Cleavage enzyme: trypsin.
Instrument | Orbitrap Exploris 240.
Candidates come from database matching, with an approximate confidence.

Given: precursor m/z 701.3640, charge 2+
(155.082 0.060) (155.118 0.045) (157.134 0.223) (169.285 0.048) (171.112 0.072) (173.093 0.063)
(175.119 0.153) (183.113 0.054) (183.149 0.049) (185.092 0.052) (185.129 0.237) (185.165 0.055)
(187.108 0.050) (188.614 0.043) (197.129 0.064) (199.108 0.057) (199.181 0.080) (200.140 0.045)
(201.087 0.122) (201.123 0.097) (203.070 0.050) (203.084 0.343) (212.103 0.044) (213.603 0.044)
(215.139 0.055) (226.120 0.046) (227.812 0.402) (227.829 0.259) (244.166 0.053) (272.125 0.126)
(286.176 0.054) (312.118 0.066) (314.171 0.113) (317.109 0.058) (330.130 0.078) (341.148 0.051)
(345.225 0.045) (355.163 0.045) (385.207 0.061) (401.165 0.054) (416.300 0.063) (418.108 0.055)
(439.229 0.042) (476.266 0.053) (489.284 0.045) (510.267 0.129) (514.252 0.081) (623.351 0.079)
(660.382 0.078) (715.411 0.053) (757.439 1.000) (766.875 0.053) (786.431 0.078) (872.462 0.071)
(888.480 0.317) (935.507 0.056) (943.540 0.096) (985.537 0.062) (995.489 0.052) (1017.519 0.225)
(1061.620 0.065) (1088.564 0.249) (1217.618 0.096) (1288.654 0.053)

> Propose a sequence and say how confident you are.
LAEAEMPALMGLR 0.99

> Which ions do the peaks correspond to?
757.439 -> y_7, 888.480 -> y_8, 1088.564 -> y_10, 185.129 -> b_2, 1017.519 -> y_9, 157.134 -> a_2, 175.119 -> y_1, 272.125 -> int AEA, 201.087 -> int AE, 314.171 -> b_3, 514.252 -> b_5, 330.130 -> int EAE, 660.382 -> y_6, 171.112 -> int GL, 312.118 -> int EAE-18, 173.093 -> int AE-28, 385.207 -> b_4, 401.165 -> int AEAE, 286.176 -> a_3, 1288.654 -> y_12, 476.266 -> y_4, 345.225 -> y_3

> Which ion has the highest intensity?
That peak, m/z 757.439, is y_7: the last 7 residues (PALMGLR), charge 1+.

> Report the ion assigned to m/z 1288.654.
m/z 1288.654 corresponds to y_12, i.e. the last 12 residues (AEAEMPALMGLR), charge 1+.

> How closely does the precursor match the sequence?
The mass error is -1.5 ppm, as the calculated m/z is 701.3651.

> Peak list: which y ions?
y1, y3, y4, y6, y7, y8, y9, y10 and y12.